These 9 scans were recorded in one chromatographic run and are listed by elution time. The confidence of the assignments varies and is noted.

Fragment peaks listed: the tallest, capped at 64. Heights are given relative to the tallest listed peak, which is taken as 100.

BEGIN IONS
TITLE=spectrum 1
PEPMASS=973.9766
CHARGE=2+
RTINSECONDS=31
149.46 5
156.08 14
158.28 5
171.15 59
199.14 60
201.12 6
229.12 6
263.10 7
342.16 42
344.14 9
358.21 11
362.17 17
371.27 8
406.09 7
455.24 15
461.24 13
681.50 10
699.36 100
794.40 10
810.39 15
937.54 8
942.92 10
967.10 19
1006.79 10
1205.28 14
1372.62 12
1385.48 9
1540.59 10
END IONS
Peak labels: 156.08 is y1, 171.15 is a2, 199.14 is b2, 201.12 is internal DL-CO, 229.12 is internal DL, 263.10 is internal FD, 342.16 is y2, 358.21 is internal PFL, 362.17 is internal VFD, 455.24 is y3, 461.24 is b4, 699.36 is y5, 810.39 is y6-H2O, 1372.62 is y11
Sequences that fit:
* VVFDLNDSEVEPFLWH selected as M+1 (prob. 90%)
Formula: C92H128N20O27 | Bonds covered: 7 of 15 | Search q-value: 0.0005 | Measured neutral mass: 1945.939 Da (M+1 peak) | Order not fixed by the main ion series: F3-D4, N6-E11, P12-F13

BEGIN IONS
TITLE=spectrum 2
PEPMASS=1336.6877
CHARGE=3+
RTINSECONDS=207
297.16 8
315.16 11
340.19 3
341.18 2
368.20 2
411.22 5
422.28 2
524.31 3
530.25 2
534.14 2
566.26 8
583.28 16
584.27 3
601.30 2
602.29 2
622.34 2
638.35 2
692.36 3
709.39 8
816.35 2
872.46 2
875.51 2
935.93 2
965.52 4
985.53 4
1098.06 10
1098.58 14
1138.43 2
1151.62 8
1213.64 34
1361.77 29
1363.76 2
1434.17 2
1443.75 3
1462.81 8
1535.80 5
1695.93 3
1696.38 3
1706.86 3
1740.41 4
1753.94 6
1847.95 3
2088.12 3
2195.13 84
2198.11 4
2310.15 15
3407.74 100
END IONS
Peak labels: none made
Sequences that fit: no peptide assigned
Measured neutral mass: 4007.041 Da

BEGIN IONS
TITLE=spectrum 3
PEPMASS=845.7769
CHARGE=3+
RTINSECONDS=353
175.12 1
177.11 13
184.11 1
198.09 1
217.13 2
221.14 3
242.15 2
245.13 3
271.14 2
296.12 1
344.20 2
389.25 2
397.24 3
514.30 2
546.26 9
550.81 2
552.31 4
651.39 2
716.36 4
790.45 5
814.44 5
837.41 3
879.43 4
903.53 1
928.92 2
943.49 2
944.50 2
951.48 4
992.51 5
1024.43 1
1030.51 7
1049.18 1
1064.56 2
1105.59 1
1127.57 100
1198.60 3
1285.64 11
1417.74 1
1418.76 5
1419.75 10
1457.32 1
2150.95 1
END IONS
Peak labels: 175.12 is y1, 344.20 is internal PFV, 389.25 is y3, 514.30 is internal PFVGL, 546.26 is b5, 552.31 is y4, 651.39 is y5, 716.36 is b7, 814.44 is y6, 879.43 is b8, 943.49 is y7, 944.50 is y7 isotope, 992.51 is b9, 1030.51 is y8, 1105.59 is b10
Sequences that fit:
* SDPFVGLYLLQSALSEYVYTLR selected as M+1 (prob. 90%)
Formula: C119H180N26O35 | Bonds covered: 12 of 21 | Measured neutral mass: 2534.309 Da (M+1 peak) | Order not fixed by the main ion series: S1-V5, G6-L7, Q11-L14, T20-L21

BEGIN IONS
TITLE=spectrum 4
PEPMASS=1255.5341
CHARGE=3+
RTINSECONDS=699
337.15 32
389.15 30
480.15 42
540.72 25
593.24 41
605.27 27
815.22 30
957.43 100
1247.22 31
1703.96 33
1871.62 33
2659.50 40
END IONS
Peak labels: 480.15 is b4, 593.24 is b5, 957.43 is y8
Sequences that fit:
* DFGC(cam)IIDYSDLFDSLQEAHSDYTN(deam)GAFENYEK (prob. 60%)
Measured neutral mass: 3763.580 Da

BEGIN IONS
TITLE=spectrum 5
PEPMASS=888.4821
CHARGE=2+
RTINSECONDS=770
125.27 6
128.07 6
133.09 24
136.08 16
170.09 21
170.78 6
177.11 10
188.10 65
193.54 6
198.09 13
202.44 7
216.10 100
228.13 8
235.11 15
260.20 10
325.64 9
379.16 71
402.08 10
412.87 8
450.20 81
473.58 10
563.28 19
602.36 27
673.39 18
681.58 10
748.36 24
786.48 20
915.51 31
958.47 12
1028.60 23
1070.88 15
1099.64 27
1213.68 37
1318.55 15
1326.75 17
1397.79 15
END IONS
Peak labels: 136.08 is imm Y, 188.10 is a2, 198.09 is b2-H2O, 216.10 is b2, 228.13 is internal LN, 235.11 is internal AY, 260.20 is y2, 379.16 is b3, 450.20 is b4, 563.28 is b5, 602.36 is y5, 673.39 is y6, 748.36 is b7, 786.48 is y7, 915.51 is y8, 1028.60 is y9, 1099.64 is y10, 1213.68 is y11, 1326.75 is y12, 1397.79 is y13
Sequences that fit:
* (cam)-SAYALNALELALNDLK (prob. 75%)
Measured neutral mass: 1774.950 Da

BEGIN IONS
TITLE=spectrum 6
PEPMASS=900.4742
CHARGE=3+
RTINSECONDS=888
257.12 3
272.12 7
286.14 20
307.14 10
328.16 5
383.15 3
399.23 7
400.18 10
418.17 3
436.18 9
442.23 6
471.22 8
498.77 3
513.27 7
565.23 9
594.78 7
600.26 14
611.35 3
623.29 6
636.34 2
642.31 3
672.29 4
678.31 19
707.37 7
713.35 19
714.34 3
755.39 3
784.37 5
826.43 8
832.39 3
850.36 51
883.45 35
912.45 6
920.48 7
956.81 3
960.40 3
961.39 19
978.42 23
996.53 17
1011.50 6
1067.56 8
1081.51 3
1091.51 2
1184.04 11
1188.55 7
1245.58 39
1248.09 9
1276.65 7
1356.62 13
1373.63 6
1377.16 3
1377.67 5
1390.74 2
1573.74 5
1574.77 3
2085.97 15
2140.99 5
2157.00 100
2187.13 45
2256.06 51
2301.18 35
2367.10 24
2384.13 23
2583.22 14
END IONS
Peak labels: 286.14 is b3, 399.23 is b4, 513.27 is b5, 636.34 is y5, 707.37 is y6, 920.48 is y8, 1276.65 is y11, 2187.13 is y18, 2301.18 is y19
Sequences that fit:
* DLGINPEWISK(cam)IENLNVALNDFK (prob. 20%)
* DLGINPE(cam)WISKIENLNVALNDFK (prob. 15%)
Measured neutral mass: 2698.401 Da

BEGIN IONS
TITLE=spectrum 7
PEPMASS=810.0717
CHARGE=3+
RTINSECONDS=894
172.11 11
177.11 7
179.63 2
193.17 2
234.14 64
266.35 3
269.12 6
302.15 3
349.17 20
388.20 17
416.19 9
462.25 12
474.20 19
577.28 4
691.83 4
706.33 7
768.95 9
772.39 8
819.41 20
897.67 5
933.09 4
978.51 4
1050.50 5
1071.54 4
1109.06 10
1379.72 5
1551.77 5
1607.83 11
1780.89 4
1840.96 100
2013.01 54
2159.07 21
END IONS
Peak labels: 234.14 is y2, 269.12 is b4, 302.15 is internal PGF, 349.17 is y3, 388.20 is a5, 416.19 is b5, 462.25 is y4, 474.20 is internal PGFGD, 577.28 is y5, 706.33 is y6, 819.41 is y7, 1071.54 is y19-H2O(2+), 1109.06 is y20(2+), 1840.96 is y16, 2013.01 is y18
Sequences that fit:
* GGPGFGDPIERDLNAILEDLN(deam)SK (prob. 99%)
Formula: C105H166N28O38 | Bonds covered: 10 of 22 | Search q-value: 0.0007 | Measured neutral mass: 2427.193 Da | Order not fixed by the main ion series: G1-P3, G6-D7, P8-I16, S22-K23

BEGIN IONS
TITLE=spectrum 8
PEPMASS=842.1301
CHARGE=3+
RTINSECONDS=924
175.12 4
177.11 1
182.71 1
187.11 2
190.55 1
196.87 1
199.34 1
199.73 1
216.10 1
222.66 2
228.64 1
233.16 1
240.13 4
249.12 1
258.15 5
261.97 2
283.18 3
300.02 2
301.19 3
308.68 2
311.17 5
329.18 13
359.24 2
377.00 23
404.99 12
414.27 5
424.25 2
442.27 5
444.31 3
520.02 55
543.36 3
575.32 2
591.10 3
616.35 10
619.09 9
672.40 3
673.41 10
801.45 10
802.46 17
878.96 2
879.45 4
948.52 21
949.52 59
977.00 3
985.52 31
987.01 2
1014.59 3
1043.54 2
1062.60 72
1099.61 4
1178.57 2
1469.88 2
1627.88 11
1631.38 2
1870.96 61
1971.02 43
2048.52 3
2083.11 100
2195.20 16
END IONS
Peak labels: 175.12 is y1, 216.10 is internal GSA, 222.66 is y3(2+), 240.13 is b3-H2O, 258.15 is b3, 301.19 is a4, 308.68 is y5(2+), 311.17 is b4-H2O, 329.18 is b4, 414.27 is a5, 424.25 is b5-H2O, 442.27 is b5, 444.31 is y3, 616.35 is y5, 878.96 is y16(2+), 977.00 is y18-NH3(2+), 985.52 is y18(2+), 1627.88 is y15, 1870.96 is y17, 2083.11 is y19
Sequences that fit:
* LGSAILVNEANELVGILSDGDVR(me)R (prob. 35%)
Measured neutral mass: 2523.368 Da

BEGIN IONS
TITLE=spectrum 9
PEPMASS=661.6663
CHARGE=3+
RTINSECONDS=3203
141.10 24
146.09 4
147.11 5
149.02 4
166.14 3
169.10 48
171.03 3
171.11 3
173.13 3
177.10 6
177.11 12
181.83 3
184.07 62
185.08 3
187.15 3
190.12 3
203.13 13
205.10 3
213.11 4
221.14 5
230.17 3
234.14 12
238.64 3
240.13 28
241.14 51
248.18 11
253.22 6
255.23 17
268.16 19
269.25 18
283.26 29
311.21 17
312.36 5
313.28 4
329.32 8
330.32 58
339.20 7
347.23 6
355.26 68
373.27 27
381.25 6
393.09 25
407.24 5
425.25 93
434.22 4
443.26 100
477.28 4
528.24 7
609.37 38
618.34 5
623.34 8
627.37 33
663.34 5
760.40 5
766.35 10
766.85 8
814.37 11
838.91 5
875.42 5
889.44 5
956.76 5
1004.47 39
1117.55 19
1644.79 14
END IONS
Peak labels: 141.10 is a2, 147.11 is y1, 169.10 is b2, 234.14 is y2, 238.64 is y4(2+), 240.13 is b3, 268.16 is internal PAV, 311.21 is a4, 339.20 is b4, 347.23 is y3, 381.25 is internal PAVL, 623.34 is y5, 760.40 is y6, 766.35 is y13(2+), 875.42 is b16(2+), 889.44 is y7, 1004.47 is y8, 1644.79 is y14
Sequences that fit:
* APAVLGNNE(me)VDEHFELSK (prob. 35%)
* APAVLGNNEVD(me)EHFELSK (prob. 15%)
Measured neutral mass: 1981.977 Da

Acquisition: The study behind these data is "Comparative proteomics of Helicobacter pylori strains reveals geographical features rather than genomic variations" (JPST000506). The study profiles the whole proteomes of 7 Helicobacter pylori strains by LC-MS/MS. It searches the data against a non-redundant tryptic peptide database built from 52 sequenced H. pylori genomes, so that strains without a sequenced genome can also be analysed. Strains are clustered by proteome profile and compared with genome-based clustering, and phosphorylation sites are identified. Sample conditions: organism: Helicobacter pylori. Protein cleavage by trypsin.